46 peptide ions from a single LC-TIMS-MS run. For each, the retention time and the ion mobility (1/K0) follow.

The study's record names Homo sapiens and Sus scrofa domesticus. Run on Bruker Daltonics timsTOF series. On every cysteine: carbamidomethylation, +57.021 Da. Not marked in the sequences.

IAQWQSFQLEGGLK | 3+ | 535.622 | 46.1 min | 0.769
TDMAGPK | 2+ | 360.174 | 3.4 min | 0.687
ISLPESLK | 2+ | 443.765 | 30.8 min | 0.767
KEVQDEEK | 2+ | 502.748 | 1.8 min | 0.825
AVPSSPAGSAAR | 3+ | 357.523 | 2.7 min | 0.720
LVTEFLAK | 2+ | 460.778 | 31.8 min | 0.765
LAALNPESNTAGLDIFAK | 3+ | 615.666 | 51.0 min | 0.851
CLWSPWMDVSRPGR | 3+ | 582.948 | 49.3 min | 0.822
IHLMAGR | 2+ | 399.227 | 14.6 min | 0.733
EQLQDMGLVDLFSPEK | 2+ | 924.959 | 59.7 min | 1.077
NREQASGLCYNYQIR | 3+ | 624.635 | 27.7 min | 0.800
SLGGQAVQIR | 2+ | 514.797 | 21.3 min | 0.812
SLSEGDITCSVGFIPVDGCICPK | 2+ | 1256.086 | 52.8 min | 1.239
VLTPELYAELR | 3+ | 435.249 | 42.9 min | 0.728
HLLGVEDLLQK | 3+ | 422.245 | 43.4 min | 0.717
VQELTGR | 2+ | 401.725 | 7.7 min | 0.732
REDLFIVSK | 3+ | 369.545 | 28.1 min | 0.691
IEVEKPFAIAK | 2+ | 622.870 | 31.5 min | 0.944
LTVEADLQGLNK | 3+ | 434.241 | 34.8 min | 0.719
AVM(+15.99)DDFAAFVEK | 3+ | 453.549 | 49.5 min | 0.720
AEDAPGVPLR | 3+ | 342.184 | 20.9 min | 0.709
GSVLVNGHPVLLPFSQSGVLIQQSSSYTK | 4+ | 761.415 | 60.0 min | 1.011
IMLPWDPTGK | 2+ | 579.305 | 46.0 min | 0.837
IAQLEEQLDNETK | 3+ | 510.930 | 28.8 min | 0.770
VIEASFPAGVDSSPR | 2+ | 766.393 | 32.7 min | 0.993
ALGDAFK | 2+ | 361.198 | 13.0 min | 0.693
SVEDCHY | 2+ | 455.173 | 9.3 min | 0.770
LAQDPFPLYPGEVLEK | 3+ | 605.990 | 53.8 min | 0.777
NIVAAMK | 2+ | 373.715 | 15.9 min | 0.699
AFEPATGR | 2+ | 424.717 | 10.9 min | 0.736
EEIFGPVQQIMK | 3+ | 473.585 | 47.7 min | 0.769
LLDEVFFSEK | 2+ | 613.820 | 44.8 min | 0.878
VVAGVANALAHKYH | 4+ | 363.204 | 27.8 min | 0.675
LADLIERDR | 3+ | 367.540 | 21.1 min | 0.696
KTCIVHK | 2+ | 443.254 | 2.3 min | 0.770
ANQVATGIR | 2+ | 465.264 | 10.8 min | 0.768
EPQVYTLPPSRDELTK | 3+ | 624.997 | 32.3 min | 0.814
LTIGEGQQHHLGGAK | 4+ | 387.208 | 17.9 min | 0.712
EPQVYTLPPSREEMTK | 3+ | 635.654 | 29.6 min | 0.823
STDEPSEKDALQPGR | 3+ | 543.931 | 16.1 min | 0.794
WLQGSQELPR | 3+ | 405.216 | 28.4 min | 0.722
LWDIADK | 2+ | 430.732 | 26.9 min | 0.763
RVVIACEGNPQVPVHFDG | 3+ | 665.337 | 38.6 min | 0.812
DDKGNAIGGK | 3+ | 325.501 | 2.3 min | 0.694
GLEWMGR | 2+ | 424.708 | 27.5 min | 0.715
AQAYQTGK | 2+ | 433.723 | 2.4 min | 0.758